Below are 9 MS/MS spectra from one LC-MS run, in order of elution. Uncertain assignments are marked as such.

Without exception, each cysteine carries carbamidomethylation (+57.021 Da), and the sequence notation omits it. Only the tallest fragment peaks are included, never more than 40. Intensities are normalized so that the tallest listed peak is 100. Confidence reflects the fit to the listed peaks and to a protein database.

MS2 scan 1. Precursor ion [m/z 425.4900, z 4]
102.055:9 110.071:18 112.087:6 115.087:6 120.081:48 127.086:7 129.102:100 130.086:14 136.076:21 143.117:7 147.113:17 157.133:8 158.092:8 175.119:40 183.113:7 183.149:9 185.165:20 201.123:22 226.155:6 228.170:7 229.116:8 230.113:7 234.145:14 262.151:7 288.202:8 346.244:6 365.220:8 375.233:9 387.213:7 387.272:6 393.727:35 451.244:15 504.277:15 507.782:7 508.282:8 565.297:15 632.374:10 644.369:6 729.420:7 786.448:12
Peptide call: KVTQLDLDGPKELSR [confident, 99%]
Peak identities: {"E immonium": 102.055, "R-17 immonium": 112.087, "y1-17": 158.092, "y1": 175.119, "b2": 228.170, "y2": 262.151, "y6^2": 365.220, "y3": 375.233, "y7^2": 393.727, "y8^2": 451.244, "y4": 504.277, "y9^2": 507.782, "y9^2 iso1": 508.282, "y10^2": 565.297, "y5": 632.374, "y6": 729.420, "y7": 786.448}

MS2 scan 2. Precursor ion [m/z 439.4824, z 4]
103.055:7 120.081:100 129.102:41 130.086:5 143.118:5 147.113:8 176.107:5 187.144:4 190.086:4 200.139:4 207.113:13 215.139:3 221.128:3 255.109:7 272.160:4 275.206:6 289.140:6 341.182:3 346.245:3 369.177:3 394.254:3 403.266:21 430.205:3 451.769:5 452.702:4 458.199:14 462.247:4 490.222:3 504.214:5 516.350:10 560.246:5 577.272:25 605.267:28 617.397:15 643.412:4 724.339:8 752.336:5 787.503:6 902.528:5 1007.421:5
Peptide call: DREGFFTN[+0.9840]GLTLGAKK [confident, 99%]
Peak identities: {"F immonium": 120.081, "y1-18": 129.102, "y1-17": 130.086, "y1": 147.113, "internal-LT-28": 187.144, "internal-AK": 200.139, "internal-LT": 215.139, "b2-17": 255.109, "internal-GLT": 272.160, "y2": 275.206, "y3": 346.245, "y8^2": 394.254, "y4": 403.266, "a4": 430.205, "y9^2": 451.769, "b4": 458.199, "b9-18^2": 504.214, "y5": 516.350, "a5": 577.272, "b5": 605.267, "y6": 617.397, "a6": 724.339, "b6": 752.336, "y8": 787.503, "y9": 902.528, "b9-18": 1007.421}

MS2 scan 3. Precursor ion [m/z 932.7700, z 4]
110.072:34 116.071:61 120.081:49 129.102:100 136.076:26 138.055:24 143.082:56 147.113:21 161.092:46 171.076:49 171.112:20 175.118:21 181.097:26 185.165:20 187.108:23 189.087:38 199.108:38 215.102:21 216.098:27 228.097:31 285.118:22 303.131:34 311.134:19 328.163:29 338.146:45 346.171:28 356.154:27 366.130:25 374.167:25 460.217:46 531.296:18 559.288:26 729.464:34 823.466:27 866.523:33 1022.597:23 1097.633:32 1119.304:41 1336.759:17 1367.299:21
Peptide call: STGGAPTFNVTVTKTDKTLVLLM[+15.9949]GKEGVHGGLINKK [tentative, 60%]; else another sequence or form [tentative, 40%]
Peak identities: {"H immonium": 110.072, "F immonium": 120.081, "y1-18": 129.102, "y1": 147.113, "a2": 161.092, "b2-18": 171.076, "b2": 189.087, "internal-TGG": 216.098, "b3-18": 228.097, "b4-18": 285.118, "b4": 303.131, "a5": 346.171, "b5-18": 356.154, "b5": 374.167, "internal-PTFN": 460.217, "internal-PTFNV": 559.288, "y7": 729.464, "y8": 866.523, "y10": 1022.597, "y13": 1336.759}

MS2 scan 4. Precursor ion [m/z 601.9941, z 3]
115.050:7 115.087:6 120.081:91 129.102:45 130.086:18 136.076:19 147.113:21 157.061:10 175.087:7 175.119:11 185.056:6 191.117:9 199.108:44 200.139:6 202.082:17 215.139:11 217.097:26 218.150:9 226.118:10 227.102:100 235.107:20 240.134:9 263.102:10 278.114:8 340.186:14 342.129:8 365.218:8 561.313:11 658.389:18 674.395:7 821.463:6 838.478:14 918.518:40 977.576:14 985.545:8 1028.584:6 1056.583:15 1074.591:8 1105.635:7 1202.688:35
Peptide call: FDPEIPQTLRLEFAK [confident, 99%]
Peak identities: {"F immonium": 120.081, "y1-18": 129.102, "y1-17": 130.086, "y1": 147.113, "y2-18": 200.139, "y2": 218.150, "a2": 235.107, "b2": 263.102, "internal-PEI": 340.186, "internal-DPE": 342.129, "y3": 365.218, "y11^2": 658.389, "y8": 977.576, "y9": 1105.635, "y10": 1202.688}

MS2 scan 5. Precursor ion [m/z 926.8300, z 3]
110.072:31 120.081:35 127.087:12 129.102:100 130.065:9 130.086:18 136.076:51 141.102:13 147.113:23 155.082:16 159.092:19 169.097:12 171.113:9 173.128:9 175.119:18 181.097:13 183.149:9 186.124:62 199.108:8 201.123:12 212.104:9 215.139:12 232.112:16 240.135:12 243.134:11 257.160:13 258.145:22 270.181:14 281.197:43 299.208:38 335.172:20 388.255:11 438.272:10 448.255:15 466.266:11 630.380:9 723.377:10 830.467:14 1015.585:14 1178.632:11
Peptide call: GKLPGPTLWASYSLEYGKAELEIQK [fairly confident, 90%]
Peak identities: {"internal-PG-28": 127.087, "y1-18": 129.102, "y1-17": 130.086, "Y immonium": 136.076, "b3-18^2": 141.102, "y1": 147.113, "internal-PG": 155.082, "W immonium": 159.092, "b2-17": 169.097, "internal-PT-28": 171.113, "internal-SL-28": 173.128, "internal-PT-18": 181.097, "b2": 186.124, "internal-PT": 199.108, "internal-SL": 201.123, "internal-TL": 215.139, "internal-LE": 243.134, "y2-18": 257.160, "y2-17": 258.145, "b3-18": 281.197, "b3": 299.208, "y3": 388.255, "internal-PGPTL": 466.266, "y5": 630.380, "y7": 830.467, "y9": 1015.585, "y10": 1178.632}

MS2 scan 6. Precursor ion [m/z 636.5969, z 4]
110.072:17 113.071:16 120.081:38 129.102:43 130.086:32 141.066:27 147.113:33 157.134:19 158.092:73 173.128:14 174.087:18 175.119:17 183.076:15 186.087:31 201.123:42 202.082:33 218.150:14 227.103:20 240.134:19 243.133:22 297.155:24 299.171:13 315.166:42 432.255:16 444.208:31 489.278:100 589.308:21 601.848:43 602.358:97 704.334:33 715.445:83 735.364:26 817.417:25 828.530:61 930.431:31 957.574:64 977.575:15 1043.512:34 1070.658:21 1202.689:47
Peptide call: NALN[+0.9840]GIRFDPEIPQTLRLEFAK [fairly confident, 90%]
Peak identities: {"F immonium": 120.081, "y1-18": 129.102, "y1-17": 130.086, "y1": 147.113, "a2": 158.092, "b2": 186.087, "y2-17": 201.123, "y2": 218.150, "b3": 299.171, "y10^2": 601.848, "y8": 977.575, "y10": 1202.689}

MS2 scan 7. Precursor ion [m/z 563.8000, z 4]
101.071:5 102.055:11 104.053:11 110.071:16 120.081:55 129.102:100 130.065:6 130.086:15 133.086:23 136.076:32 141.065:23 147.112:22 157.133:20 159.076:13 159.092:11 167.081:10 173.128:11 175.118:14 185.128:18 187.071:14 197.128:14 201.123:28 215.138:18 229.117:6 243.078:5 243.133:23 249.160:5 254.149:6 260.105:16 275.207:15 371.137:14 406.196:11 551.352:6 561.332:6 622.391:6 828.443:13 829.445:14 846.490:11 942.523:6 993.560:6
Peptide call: ADLEMQ[+0.9840]IESLKEELAYLKK [tentative, 55%]; else ADLEMQIESLKEELAYLKK as its M+1 isotope [doubtful, 35%]
The extra dalton could be deamidation or an isotope peak.
Peak identities, taking the likeliest candidate: {"E immonium": 102.055, "M immonium": 104.053, "y1-18": 129.102, "y1-17": 130.086, "Y immonium": 136.076, "y1": 147.112, "a2": 159.076, "b2": 187.071, "y2": 275.207, "y4": 551.352, "y9^2": 561.332, "y5": 622.391, "y8": 993.560}

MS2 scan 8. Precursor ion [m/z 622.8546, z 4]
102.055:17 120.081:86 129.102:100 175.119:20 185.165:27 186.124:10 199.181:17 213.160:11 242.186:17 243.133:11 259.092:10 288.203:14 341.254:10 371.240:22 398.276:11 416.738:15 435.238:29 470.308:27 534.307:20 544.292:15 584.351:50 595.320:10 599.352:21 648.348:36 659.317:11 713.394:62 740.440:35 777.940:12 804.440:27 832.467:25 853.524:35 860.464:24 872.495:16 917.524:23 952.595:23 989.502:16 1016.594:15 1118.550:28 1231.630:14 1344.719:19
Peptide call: IIRSENFEELLKVLGVNVM[+15.9949]LR [confident, 99%]
Peak identities: {"E immonium": 102.055, "F immonium": 120.081, "y1": 175.119, "internal-VL-28": 185.165, "a2": 199.181, "internal-VL": 213.160, "internal-LK": 242.186, "internal-EL": 243.133, "internal-EE": 259.092, "y2": 288.203, "internal-LKV": 341.254, "y3-64": 371.240, "internal-KVLG": 398.276, "y3": 435.238, "b4": 470.308, "y4": 534.307, "y5-64": 584.351, "b5": 599.352, "y5": 648.348, "b6": 713.394, "y7-64": 740.440, "y7": 804.440, "a7": 832.467, "y8-64": 853.524, "b7": 860.464, "y8": 917.524, "y9-64": 952.595, "b8": 989.502, "y9": 1016.594, "b9": 1118.550, "b10": 1231.630, "b11": 1344.719}

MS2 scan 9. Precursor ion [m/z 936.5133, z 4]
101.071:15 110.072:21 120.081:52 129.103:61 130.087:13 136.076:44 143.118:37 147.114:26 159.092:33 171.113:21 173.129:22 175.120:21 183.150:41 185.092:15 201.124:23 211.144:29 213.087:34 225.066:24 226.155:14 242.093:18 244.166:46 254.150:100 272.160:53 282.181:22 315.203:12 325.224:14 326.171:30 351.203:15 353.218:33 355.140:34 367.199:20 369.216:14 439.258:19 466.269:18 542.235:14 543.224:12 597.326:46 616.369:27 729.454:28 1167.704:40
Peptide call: GLTVPIASIDIPSGWDVEKGNAGGIQPDLLISLTAPK [tentative, 60%]; else another sequence or form [tentative, 40%]
Peak identities: {"Q immonium": 101.071, "y1-18": 129.103, "y1-17": 130.087, "a2": 143.118, "y1": 147.114, "W immonium": 159.092, "b2": 171.113, "internal-TV-28": 173.129, "internal-PI-28": 183.150, "internal-PS": 185.092, "internal-TV": 201.124, "internal-PI": 211.144, "internal-PD": 213.087, "y2-18": 226.155, "y2": 244.166, "b3-18": 254.150, "b3": 272.160, "internal-PIA": 282.181, "y3": 315.203, "internal-DIP": 326.171, "b4-18": 353.218, "internal-PIAS": 369.216, "internal-IDIP": 439.258, "internal-PSGWD": 543.224, "internal-PIASID": 597.326, "y6": 616.369, "y7": 729.454, "y11": 1167.704}

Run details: Species: Homo sapiens. Protease: trypsin. Fragment ions were generated by HCD.